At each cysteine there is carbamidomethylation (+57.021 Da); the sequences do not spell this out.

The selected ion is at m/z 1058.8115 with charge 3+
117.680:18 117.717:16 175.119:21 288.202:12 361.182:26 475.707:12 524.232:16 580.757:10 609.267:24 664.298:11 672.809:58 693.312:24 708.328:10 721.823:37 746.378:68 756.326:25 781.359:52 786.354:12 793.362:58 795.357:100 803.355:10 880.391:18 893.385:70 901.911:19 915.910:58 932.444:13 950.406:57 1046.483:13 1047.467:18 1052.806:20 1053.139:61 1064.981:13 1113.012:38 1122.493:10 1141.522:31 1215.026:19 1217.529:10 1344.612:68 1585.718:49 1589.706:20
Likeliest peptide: no reliable match
Neutral mass: 3173.413 Da

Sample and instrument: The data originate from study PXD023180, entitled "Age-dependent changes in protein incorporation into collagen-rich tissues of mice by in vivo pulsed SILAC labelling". Organism: Mus musculus. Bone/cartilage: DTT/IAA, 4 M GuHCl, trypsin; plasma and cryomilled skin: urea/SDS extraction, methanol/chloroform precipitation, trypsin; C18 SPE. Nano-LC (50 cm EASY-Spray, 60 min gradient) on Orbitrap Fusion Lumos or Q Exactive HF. Conditions of this sample: treatment: pulsed SILAC heavy lysine diet. Protease for the digest: trypsin. MS2 fragmentation method: HCD.